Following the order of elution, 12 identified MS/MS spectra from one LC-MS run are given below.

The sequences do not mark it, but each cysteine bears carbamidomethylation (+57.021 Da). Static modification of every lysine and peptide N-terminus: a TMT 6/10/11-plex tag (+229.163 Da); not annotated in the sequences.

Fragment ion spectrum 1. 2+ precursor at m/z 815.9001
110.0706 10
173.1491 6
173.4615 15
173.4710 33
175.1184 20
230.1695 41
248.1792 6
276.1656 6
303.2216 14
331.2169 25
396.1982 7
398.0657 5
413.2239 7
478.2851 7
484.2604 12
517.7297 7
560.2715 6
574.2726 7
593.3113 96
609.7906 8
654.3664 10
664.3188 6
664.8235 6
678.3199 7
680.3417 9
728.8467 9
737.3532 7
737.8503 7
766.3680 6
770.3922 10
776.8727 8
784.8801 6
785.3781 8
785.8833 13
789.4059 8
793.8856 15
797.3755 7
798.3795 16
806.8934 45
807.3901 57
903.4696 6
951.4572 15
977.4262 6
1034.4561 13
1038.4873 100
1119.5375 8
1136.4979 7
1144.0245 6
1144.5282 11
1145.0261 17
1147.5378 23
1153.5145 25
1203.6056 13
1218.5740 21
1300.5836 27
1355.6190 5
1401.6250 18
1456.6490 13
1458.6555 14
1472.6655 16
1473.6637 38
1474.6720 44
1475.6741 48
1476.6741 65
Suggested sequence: TFDSHCGIAHTR, almost certain
Chemical formula: C66[13C]4H108N21[15N]O21S | Calculated monoisotopic mass: 1629.7885 Da | Species: Chaetomium thermophilum | Residues whose order the peaks leave open: H5-C6
Identified fragments: 110.0706 immonium H; 175.1184 y1; 230.1695 cleaved tag; 276.1656 y2; 303.2216 a1; 331.2169 b1; 396.1982 y3-NH3; 413.2239 y3; 478.2851 b2; 484.2604 y4; 517.7297 b7++; 574.2726 b8++; 593.3113 b3; 609.7906 b9++; 654.3664 y6; 678.3199 b10++; 680.3417 b4; 728.8467 b11++; 797.3755 y7-NH3; 806.8934 p-H2O++; 807.3901 p-NH3++; 951.4572 y8; 977.4262 b6; 1034.4561 b7; 1038.4873 y9; 1119.5375 a8; 1147.5378 b8; 1153.5145 y10; 1218.5740 b9; 1300.5836 y11

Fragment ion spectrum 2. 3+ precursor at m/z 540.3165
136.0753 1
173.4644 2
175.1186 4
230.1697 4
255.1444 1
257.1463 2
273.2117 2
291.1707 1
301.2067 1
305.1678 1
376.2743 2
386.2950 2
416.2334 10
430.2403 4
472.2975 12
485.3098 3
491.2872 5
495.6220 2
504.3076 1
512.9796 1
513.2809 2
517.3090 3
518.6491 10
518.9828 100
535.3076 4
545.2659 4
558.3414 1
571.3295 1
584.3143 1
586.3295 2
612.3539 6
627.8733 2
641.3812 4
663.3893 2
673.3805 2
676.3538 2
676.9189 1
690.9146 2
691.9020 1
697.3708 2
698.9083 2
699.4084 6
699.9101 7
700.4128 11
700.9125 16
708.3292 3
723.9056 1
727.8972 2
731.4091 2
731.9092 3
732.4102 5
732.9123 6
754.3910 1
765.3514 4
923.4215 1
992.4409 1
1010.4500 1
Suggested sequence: ALM(+15.99)DKPTNVR, highly likely
Chemical formula: C64[13C]8H125N17[15N]2O20S | Calculated monoisotopic mass: 1617.9278 Da | Species: Chaetomium thermophilum | Residues whose order the peaks leave open: L2-D4, P6-N8
Identified fragments: 175.1186 y1; 230.1697 cleaved tag; 273.2117 a1; 301.2067 b1; 386.2950 a2; 472.2975 y6++; 517.3090 b5++; 518.9828 p-CH4SO+++; 586.3295 y5; 612.3539 b4-CH4SO; 673.3805 b8++; 676.3538 b4
Apparently also in the isolation window: DAPPSGTGYDSAPR [z=3] - 416.2334 b2; 430.2403 y4; 545.2659 y5; 697.3708 b5; 708.3292 y6; 754.3910 b6; 765.3514 y7; 923.4215 y9; 1010.4500 y10

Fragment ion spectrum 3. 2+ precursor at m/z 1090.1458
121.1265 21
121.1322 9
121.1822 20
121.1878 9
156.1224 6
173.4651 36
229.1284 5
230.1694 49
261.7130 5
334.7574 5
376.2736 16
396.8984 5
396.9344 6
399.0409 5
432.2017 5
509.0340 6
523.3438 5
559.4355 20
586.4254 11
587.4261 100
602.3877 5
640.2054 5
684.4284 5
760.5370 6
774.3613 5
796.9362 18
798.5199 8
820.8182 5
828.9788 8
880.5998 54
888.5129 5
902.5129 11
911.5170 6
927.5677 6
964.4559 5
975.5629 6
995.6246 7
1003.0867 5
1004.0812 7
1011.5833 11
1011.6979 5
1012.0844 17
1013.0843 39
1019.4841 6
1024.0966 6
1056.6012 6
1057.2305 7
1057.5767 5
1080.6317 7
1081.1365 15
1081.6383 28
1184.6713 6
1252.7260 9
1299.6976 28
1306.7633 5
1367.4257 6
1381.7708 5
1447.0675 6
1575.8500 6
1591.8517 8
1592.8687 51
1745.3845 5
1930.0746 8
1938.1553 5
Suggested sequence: KPNEGAEDKFK, almost certain
Chemical formula: C87[13C]16H167N19[15N]4O27 | Calculated monoisotopic mass: 2178.2820 Da | Species: Chaetomium thermophilum | Residues whose order the peaks leave open: P2-N3, G5-E7
Identified fragments: 230.1694 cleaved tag; 376.2736 y1; 523.3438 y2; 559.4355 a1; 587.4261 b1; 796.9362 y10++; 798.5199 b3; 828.9788 b9++; 880.5998 y3; 902.5129 b10++; 927.5677 b4; 995.6246 y4; 1081.1365 p-H2O++; 1081.6383 p-NH3++; 1184.6713 b7; 1252.7260 y7; 1299.6976 b8; 1381.7708 y8; 1575.8500 y10-NH3; 1592.8687 y10

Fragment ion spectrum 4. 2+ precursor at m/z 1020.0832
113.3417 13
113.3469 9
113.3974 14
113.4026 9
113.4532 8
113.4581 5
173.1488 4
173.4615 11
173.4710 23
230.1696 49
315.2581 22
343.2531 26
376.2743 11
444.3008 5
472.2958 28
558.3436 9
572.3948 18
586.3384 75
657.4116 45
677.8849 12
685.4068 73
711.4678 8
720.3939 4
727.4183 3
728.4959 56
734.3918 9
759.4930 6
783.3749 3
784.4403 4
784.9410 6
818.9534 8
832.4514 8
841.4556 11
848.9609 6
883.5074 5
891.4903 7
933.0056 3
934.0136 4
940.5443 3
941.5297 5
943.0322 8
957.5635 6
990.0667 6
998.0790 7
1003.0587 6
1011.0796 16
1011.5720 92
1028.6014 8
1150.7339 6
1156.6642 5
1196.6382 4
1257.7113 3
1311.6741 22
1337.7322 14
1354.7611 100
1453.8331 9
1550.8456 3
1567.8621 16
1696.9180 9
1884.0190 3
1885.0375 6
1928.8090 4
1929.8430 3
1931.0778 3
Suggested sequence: IENVPTQANDRPVK, almost certain
Chemical formula: C83[13C]8H153N23[15N]2O27 | Calculated monoisotopic mass: 2038.1577 Da | Species: Chaetomium thermophilum | Residues whose order the peaks leave open: P12-V13
Identified fragments: 230.1696 cleaved tag; 315.2581 a1; 343.2531 b1; 376.2743 y1; 444.3008 a2; 472.2958 b2; 558.3436 a3; 572.3948 y3; 586.3384 b3; 657.4116 a4; 677.8849 y10++; 685.4068 b4; 711.4678 y4-NH3; 727.4183 y11++; 728.4959 y4; 734.3918 b11++; 784.4403 y12++; 784.9410 y12++ M+1; 832.4514 b13++; 848.9609 y13++; 883.5074 b6; 940.5443 y6-NH3; 957.5635 y6; 1011.0796 p-H2O++; 1011.5720 b7; 1028.6014 y7; 1156.6642 y8; 1196.6382 b9; 1257.7113 y9; 1311.6741 b10; 1337.7322 y10-NH3; 1354.7611 y10; 1453.8331 y11; 1550.8456 y12-NH3; 1567.8621 y12; 1696.9180 y13

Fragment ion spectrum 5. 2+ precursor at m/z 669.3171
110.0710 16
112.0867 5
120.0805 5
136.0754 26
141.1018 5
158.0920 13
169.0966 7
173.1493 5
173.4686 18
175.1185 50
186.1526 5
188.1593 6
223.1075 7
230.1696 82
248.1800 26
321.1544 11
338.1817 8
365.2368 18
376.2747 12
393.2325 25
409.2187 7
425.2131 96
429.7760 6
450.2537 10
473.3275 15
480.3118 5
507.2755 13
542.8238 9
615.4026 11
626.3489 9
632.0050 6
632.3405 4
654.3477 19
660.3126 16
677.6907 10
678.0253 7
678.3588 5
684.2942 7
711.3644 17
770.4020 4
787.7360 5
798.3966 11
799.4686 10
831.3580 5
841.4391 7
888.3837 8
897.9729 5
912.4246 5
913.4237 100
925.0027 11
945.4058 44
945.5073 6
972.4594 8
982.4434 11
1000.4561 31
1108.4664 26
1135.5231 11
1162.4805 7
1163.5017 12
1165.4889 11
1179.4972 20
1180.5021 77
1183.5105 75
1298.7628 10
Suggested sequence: YGGFGSDSYR, almost certain
Chemical formula: C57[13C]4H85N14[15N]O19 | Calculated monoisotopic mass: 1336.6251 Da | Species: Chaetomium thermophilum | Residues whose order the peaks leave open: none
Identified fragments: 112.0867 immonium R-NH3; 120.0805 immonium F; 136.0754 immonium Y; 158.0920 y1-NH3; 175.1185 y1; 230.1696 cleaved tag; 321.1544 y2-NH3; 338.1817 y2; 365.2368 a1; 393.2325 b1; 425.2131 y3; 450.2537 b2; 507.2755 b3; 626.3489 a4; 654.3477 b4; 660.3126 p-H2O++; 684.2942 y6; 711.3644 b5; 770.4020 a6; 798.3966 b6; 831.3580 y7; 888.3837 y8; 913.4237 b7; 945.4058 y9; 972.4594 a8; 982.4434 b8-H2O; 1000.4561 b8

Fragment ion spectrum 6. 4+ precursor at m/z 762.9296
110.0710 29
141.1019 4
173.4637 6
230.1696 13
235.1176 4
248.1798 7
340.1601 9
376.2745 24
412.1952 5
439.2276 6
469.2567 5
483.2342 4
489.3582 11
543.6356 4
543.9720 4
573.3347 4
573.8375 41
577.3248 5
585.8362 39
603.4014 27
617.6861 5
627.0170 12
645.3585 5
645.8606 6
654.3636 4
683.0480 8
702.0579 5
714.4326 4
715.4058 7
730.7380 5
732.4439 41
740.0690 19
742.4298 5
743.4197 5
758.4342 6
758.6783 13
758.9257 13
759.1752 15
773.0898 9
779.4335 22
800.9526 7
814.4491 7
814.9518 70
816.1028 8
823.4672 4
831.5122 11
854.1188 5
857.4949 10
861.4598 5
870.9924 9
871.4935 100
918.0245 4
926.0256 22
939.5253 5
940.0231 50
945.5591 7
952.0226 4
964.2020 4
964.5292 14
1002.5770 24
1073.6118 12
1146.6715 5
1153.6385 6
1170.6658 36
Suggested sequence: GQTCIKPWQALHPAGNVENLK, almost certain
Chemical formula: C128[13C]12H225N34[15N]3O36S | Calculated monoisotopic mass: 3047.6947 Da | Species: Chaetomium thermophilum | Residues whose order the peaks leave open: G1-K6, P7-W8
Identified fragments: 110.0710 immonium H; 230.1696 cleaved tag; 235.1176 int(HP); 340.1601 int(PAGN); 376.2745 y1; 412.1952 int(PWQ); 439.2276 int(PAGNV); 483.2342 int(PWQA); 489.3582 y2; 573.8375 b6++; 577.3248 y9-NH3++; 585.8362 y9++; 603.4014 y3; 627.0170 b12+++; 645.3585 y10-H2O++; 645.8606 y10-H2O++ M+1; 654.3636 y10++; 683.0480 b14+++; 702.0579 b15+++; 714.4326 y4-H2O; 715.4058 b8++; 732.4439 y4; 740.0690 b16+++; 758.4342 p-H2O++++; 758.6783 p-NH3++++; 758.9257 p-NH3++++ M+1; 759.1752 p-NH3++++ M+2; 773.0898 b17+++; 779.4335 b9++; 814.9518 b10++; 816.1028 b18+++; 831.5122 y5; 854.1188 b19+++; 871.4935 b11++; 940.0231 b12++; 945.5591 y6; 952.0226 y15++; 1002.5770 y7; 1073.6118 y8; 1146.6715 b6; 1153.6385 y9-NH3; 1170.6658 y9

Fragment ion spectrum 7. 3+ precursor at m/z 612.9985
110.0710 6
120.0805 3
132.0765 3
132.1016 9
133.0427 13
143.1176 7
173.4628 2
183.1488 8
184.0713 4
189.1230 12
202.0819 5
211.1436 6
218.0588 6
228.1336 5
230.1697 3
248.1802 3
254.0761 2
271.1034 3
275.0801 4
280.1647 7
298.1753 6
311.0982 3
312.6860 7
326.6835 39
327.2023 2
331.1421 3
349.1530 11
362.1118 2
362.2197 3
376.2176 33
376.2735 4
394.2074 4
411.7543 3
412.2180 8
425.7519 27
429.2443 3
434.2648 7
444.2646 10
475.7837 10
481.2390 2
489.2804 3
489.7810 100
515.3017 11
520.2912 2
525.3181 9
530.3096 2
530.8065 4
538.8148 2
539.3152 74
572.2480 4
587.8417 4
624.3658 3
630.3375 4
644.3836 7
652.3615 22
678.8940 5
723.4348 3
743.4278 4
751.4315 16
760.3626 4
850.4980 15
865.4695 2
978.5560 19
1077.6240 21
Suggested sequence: VDAHVVQVPLSNCGL, almost certain
Chemical formula: C77[13C]4H134N21[15N]O24S | Calculated monoisotopic mass: 1835.9767 Da | Species: Chaetomium thermophilum | Residues whose order the peaks leave open: V1-D2, S11-N12
Identified fragments: 110.0710 immonium H; 132.1016 y1; 133.0427 immonium C(cam); 183.1488 int(PL-CO); 184.0713 int(SN-H2O); 189.1230 y2; 202.0819 int(SN); 211.1436 int(PL); 218.0588 int(CG); 228.1336 int(VQ); 230.1697 cleaved tag; 275.0801 int(NC); 280.1647 int(PLS-H2O); 298.1753 int(PLS); 326.6835 b4++; 327.2023 int(VVQ); 331.1421 y3-H2O; 349.1530 y3; 362.1118 int(SNC); 376.2176 b5++; 412.2180 int(PLSN); 425.7519 b6++; 444.2646 b2; 489.7810 b7++; 515.3017 b3; 530.3096 b8-H2O++; 530.8065 b8-NH3++; 539.3152 b8++; 572.2480 int(PLSNC); 587.8417 b9++; 624.3658 a4; 644.3836 b10++; 652.3615 b4; 678.8940 b11-H2O++; 723.4348 a5; 751.4315 b5; 760.3626 y7; 850.4980 b6; 978.5560 b7; 1077.6240 b8

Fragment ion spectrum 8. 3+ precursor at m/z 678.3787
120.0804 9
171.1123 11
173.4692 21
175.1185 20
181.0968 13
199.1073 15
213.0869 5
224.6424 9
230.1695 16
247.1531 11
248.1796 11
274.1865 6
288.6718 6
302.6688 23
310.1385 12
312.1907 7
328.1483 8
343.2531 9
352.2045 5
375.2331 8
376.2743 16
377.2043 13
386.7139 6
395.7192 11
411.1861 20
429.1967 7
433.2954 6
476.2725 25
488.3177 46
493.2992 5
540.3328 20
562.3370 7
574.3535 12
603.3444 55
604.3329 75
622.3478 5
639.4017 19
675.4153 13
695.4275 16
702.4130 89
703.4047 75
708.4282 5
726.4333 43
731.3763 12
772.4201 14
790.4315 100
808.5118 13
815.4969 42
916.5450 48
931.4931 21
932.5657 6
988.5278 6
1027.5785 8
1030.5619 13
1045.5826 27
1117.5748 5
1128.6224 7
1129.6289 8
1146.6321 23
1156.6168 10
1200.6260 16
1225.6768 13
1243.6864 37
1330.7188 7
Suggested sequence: M(+15.99)VQVSPTETLVDLTVR, highly likely
Chemical formula: C85[13C]4H154N21[15N]O29S | Calculated monoisotopic mass: 2032.1077 Da | Species: Chaetomium thermophilum | Residues whose order the peaks leave open: none
Identified fragments: 171.1123 int(PT-CO); 175.1185 y1; 181.0968 int(PT-H2O); 199.1073 int(PT); 230.1695 cleaved tag; 274.1865 y2; 310.1385 int(PTE-H2O); 328.1483 int(PTE); 375.2331 y3; 377.2043 b1; 429.1967 int(PTET); 476.2725 b2; 488.3177 y4; 540.3328 b3-CH4SO; 603.3444 y5; 604.3329 b3; 622.3478 y11++; 639.4017 b4-CH4SO; 702.4130 y6; 703.4047 b4; 726.4333 b5-CH4SO; 772.4201 b5-H2O; 790.4315 b5; 815.4969 y7; 916.5450 y8; 988.5278 b7; 1027.5785 y9-H2O; 1045.5826 y9; 1117.5748 b8; 1128.6224 y10-H2O; 1129.6289 y10-H2O M+1; 1146.6321 y10; 1225.6768 y11-H2O; 1243.6864 y11; 1330.7188 y12

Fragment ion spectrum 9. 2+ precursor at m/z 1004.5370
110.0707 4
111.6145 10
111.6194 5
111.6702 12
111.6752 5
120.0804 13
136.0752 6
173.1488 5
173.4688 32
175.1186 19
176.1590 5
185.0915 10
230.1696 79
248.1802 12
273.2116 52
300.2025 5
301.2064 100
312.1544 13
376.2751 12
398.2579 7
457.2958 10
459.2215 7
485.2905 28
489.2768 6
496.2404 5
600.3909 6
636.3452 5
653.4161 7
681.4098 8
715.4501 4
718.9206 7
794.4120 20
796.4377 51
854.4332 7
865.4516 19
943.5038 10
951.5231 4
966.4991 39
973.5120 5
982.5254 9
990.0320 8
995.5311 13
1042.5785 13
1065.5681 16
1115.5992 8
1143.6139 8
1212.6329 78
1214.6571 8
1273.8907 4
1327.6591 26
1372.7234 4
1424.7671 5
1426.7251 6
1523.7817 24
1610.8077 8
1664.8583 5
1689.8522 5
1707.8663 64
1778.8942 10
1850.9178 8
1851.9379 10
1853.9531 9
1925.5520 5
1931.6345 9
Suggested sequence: APSPVDFVTAGTFSGGIR, almost certain
Chemical formula: C88[13C]4H143N22[15N]O27 | Calculated monoisotopic mass: 2007.0628 Da | Species: Chaetomium thermophilum | Residues whose order the peaks leave open: G11-T12, S14-I17
Identified fragments: 120.0804 immonium F; 175.1186 y1; 185.0915 int(PS); 230.1696 cleaved tag; 273.2116 a1; 301.2064 b1; 312.1544 int(PVD); 398.2579 b2; 457.2958 a3; 459.2215 int(PVDF); 485.2905 b3; 489.2768 y5; 496.2404 int(PSPVD); 636.3452 y6; 653.4161 a5; 681.4098 b5; 794.4120 y8; 796.4377 b6; 854.4332 y17++; 865.4516 y9; 943.5038 b7; 966.4991 y10; 995.5311 p-H2O++; 1042.5785 b8; 1065.5681 y11; 1143.6139 b9; 1212.6329 y12; 1214.6571 b10; 1327.6591 y13; 1372.7234 b12; 1426.7251 y14; 1523.7817 y15; 1610.8077 y16; 1689.8522 y17-H2O; 1707.8663 y17

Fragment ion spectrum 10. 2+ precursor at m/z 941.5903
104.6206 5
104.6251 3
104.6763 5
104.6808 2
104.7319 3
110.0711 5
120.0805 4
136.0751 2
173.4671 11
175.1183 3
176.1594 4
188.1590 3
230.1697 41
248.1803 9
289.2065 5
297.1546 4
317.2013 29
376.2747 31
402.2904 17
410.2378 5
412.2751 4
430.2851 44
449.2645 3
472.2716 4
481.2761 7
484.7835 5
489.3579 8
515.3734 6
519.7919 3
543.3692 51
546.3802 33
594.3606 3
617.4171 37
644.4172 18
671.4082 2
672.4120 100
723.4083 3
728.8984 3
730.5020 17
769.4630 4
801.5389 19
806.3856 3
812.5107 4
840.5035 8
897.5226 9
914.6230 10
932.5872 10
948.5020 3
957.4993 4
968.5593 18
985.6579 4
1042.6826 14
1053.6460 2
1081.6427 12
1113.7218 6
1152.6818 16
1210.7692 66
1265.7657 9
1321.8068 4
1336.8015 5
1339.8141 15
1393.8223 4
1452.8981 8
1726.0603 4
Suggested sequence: SIIEPAGALAIAGLK, almost certain
Chemical formula: C81[13C]8H154N18[15N]2O23 | Calculated monoisotopic mass: 1881.1705 Da | Species: Chaetomium thermophilum | Residues whose order the peaks leave open: none
Identified fragments: 230.1697 cleaved tag; 289.2065 a1; 297.1546 int(PAGA); 317.2013 b1; 376.2747 y1; 402.2904 a2; 410.2378 int(PAGAL); 412.2751 b2-H2O; 430.2851 b2; 481.2761 int(PAGALA); 489.3579 y2; 515.3734 a3; 543.3692 b3; 546.3802 y3; 617.4171 y4; 644.4172 a4; 672.4120 b4; 730.5020 y5; 769.4630 b5; 801.5389 y6; 812.5107 a6; 840.5035 b6; 897.5226 b7; 914.6230 y7; 932.5872 p-H2O++; 968.5593 b8; 985.6579 y8; 1042.6826 y9; 1053.6460 a9; 1081.6427 b9; 1113.7218 y10; 1152.6818 b10; 1210.7692 y11; 1265.7657 b11; 1321.8068 y12-H2O; 1336.8015 b12; 1339.8141 y12; 1393.8223 b13; 1452.8981 y13

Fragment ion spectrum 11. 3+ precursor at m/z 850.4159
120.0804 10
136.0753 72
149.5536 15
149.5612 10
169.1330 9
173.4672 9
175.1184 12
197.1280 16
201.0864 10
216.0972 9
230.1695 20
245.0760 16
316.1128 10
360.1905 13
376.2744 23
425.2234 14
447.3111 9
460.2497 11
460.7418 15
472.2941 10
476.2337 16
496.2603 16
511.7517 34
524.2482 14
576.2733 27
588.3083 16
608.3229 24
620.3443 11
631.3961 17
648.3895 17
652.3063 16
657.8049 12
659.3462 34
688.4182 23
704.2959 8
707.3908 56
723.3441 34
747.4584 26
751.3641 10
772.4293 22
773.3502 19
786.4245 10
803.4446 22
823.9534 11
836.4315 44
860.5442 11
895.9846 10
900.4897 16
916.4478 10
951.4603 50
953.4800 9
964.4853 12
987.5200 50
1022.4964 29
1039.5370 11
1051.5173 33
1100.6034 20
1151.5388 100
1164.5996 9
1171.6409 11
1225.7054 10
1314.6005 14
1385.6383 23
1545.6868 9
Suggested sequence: ASYGVEDAEYAISQLAQTTM(+15.99)R, almost certain
Chemical formula: C106[13C]4H174N27[15N]O39S | Calculated monoisotopic mass: 2548.2318 Da | Species: Chaetomium thermophilum | Residues whose order the peaks leave open: A1-G4, Q14-L15, T18-M20
Identified fragments: 136.0753 immonium Y; 175.1184 y1; 201.0864 int(AE); 216.0972 int(SQ); 230.1695 cleaved tag; 245.0760 int(ED); 316.1128 int(EDA); 460.2497 y4-CH4SO; 524.2482 y4; 588.3083 y5-CH4SO; 608.3229 b4; 652.3063 y5; 659.3462 y6-CH4SO; 707.3908 b5; 723.3441 y6; 772.4293 y7-CH4SO; 836.4315 b6; 900.4897 y8-CH4SO; 951.4603 b7; 964.4853 y8; 987.5200 y9-CH4SO; 1022.4964 b8; 1051.5173 y9; 1100.6034 y10-CH4SO; 1151.5388 b9; 1164.5996 y10; 1171.6409 y11-CH4SO; 1314.6005 b10; 1385.6383 b11

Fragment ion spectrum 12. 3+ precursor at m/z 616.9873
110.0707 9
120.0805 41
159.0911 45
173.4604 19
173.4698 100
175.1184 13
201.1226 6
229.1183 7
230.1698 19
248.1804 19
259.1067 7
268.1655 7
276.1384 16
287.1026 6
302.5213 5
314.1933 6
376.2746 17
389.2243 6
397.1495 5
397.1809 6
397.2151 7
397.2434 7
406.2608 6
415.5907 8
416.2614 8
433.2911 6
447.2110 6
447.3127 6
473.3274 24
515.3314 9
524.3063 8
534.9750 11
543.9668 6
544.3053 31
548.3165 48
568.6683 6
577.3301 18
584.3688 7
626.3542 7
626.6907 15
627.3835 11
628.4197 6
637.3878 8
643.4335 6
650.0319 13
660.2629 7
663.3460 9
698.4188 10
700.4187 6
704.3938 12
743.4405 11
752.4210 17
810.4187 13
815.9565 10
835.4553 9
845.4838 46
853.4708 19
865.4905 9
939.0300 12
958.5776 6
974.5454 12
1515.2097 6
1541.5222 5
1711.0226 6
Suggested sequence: FFLDTWFDPIYR, almost certain
Chemical formula: C90[13C]4H126N17[15N]O21 | Calculated monoisotopic mass: 1847.9449 Da | Species: Chaetomium thermophilum | Residues whose order the peaks leave open: F1-F2, P9-Y11
Identified fragments: 120.0805 immonium F; 159.0911 immonium W; 175.1184 y1; 230.1698 cleaved tag; 524.3063 b2; 548.3165 y4; 637.3878 b3; 663.3460 y5; 752.4210 b4; 810.4187 y6; 835.4553 b5-H2O; 853.4708 b5

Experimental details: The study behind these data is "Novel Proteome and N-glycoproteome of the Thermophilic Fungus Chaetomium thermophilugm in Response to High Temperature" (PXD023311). Species of origin: Thermochaetoides thermophila. Sample details: strain: CGMCC 3.17990; material: mycelium; medium: CCM medium; time: 3 days growth; temperature: 30, 50 and 55 °C mixed in one TMT set; fraction: 4. The digesting enzyme was trypsin. MS instrument: Q Exactive Plus | fragmentation: HCD.